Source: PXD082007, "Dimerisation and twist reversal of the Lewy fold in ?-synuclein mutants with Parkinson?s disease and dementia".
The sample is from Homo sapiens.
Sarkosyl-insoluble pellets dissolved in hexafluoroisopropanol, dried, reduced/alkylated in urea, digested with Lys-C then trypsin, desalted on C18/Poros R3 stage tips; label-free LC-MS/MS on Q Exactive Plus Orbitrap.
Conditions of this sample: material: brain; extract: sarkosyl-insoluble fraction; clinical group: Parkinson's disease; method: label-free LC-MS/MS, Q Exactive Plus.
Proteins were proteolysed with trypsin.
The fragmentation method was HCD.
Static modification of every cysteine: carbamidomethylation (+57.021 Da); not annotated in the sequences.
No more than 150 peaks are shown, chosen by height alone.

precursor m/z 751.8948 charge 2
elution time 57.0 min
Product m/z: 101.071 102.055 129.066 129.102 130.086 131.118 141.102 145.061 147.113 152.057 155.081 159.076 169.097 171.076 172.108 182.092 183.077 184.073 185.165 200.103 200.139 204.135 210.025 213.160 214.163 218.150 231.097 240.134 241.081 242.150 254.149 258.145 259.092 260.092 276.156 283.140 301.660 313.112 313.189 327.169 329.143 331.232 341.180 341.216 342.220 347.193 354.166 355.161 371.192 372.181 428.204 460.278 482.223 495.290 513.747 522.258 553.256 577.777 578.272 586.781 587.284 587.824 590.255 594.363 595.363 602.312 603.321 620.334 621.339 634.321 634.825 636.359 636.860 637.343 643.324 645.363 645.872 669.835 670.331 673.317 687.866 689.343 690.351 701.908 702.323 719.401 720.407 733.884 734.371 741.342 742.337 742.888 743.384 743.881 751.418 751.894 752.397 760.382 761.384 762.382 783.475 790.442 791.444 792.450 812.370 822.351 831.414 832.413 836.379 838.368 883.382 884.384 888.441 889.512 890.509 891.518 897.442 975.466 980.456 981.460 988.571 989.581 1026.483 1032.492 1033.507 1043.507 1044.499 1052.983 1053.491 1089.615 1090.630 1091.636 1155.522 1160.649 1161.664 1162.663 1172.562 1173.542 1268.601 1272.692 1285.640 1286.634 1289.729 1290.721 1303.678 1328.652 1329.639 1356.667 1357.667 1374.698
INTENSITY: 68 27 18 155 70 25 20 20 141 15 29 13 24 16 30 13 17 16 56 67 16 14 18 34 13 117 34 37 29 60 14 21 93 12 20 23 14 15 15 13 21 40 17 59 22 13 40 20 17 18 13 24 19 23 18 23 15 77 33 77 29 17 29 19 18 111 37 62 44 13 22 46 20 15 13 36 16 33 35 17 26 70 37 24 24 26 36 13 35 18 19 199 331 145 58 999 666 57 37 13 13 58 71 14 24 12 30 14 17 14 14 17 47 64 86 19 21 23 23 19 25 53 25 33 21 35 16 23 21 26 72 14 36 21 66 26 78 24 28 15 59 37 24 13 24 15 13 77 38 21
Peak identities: 147.11 is y1 +K; 218.15 is y2 +A; 331.23 is y3 +L; 460.28 is y4 +E; 587.82 is y10 2+; 1303.68 is y11 +E; 1374.70 is y12 +A; 687.87 is y12 2+; 200.10 is b2 +QA; 329.14 is b3 +E; 673.32 is b6 +TSR; 1043.51 is b9 +LQE; 522.26 is b9 2+; 1172.56 is b10 +E; 586.78 is b10 2+; 1285.64 is b11 +L; 643.32 is b11 2+; 1356.67 is b12 +A; 129.10 is y1-H2O; 130.09 is y1-NH3; 200.14 is y2-H2O; 182.09 is b2-H2O; 183.08 is b2-NH3; 897.44 is b8-NH3; 1026.48 is b9-NH3; 513.75 is b9-NH3 2+; 1155.52 is b10-NH3; 577.78 is b10-H2O 2+; 1268.60 is b11-NH3; 634.32 is b11-H2O 2+; 669.84 is b12-H2O 2+; 670.33 is b12-NH3 2+; 101.07 is a1; 172.11 is a2; 742.89 is p-H2O 2+; 743.38 is p-NH3 2+; 751.89 is p 2+; 231.10 is int. ET; 241.08 is int. EE-H2O; 242.15 is int. LQ; 259.09 is int. EE; 371.19 is int. LQE; 102.06 is Imm-E; 587.28 is b10 2+ 13C; 743.88 is p-NH3 2+ 13C; 752.40 is p 2+ 13C; 1286.63 is b11 13C; 1357.67 is b12 13C
Assignment: QAETSRLQEELAK
Probability correct: 99%
Modifications: none; Chemical formula: C62H107N19O24; Precursor mass error: +0.9 ppm; Bonds covered: 8 of 12; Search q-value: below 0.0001; Species: Homo sapiens; Precursor neutral mass: 1501.775 Da; Residues the ladder does not order: T4-R6, L7-E9
Probably co-isolated: VLQATVVAVGSGSKGK, 2+, precursor 750.94. Ions: 204.14 is y2; 213.16 is b2; 341.22 is b3; 620.33 is y7; 719.40 is y8; 790.44 is y9; 889.51 is y10; 988.57 is y11